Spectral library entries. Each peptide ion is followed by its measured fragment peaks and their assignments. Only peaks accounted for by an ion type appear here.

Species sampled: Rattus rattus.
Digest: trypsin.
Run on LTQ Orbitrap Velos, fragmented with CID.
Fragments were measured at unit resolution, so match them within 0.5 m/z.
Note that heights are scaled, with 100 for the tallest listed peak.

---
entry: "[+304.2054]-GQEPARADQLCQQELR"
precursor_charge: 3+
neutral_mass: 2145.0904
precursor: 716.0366
mz: [288.24,490.30,565.38,591.33,619.35,620.42,629.50,680.55,685.82,764.70,776.56,801.69,865.52,889.55,930.26,1017.55,1018.60]
intensity: [33,25,100,14,48,15,15,15,14,83,17,21,26,13,67,64,32]
annotation: ["y2","b2","b8++","a3","b3","b3 isotope","b9++","y11++","b10++","y13++","y6","b12++","b13++","y7","b14++","y8","y8 isotope"]
How sure: high, 99%

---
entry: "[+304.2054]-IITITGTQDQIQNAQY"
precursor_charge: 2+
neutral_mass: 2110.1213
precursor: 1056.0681
mz: [292.28,495.26,718.55,736.65,846.82,1132.82,1247.82,1265.81,1348.72,1357.72,1375.88,1488.99,1581.00,1598.89,1616.95,1675.89,1693.87]
intensity: [18,26,29,21,16,49,17,28,21,29,56,100,34,23,20,17,80]
annotation: ["y2-H2O","y4","y6-H2O","y6","b5","b8","b9","y11","y12-H2O","b10-H2O","b10","b11","y14","b12-H2O","b12","y15-H2O","y15"]
How sure: high, 99%

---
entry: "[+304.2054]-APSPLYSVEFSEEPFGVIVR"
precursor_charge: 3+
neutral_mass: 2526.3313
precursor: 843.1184
mz: [376.33,387.36,560.37,625.05,698.83,742.31,770.59,787.59,797.83,871.33,916.66,917.66,933.61,992.92,1045.65,1071.48,1119.67,1128.02,1132.67,1248.68,1249.75]
intensity: [35,40,19,41,31,19,14,100,23,34,62,46,20,38,25,98,18,32,18,21,16]
annotation: ["b1","y3","b3","b9++","b10++","b11++","b5","y7","y14++ or b12-H2O++","b13++","y8","y8 isotope","b6","b15++","y9","b17++","b8","b18++","y10","b9","b9 isotope"]
How sure: high, 99%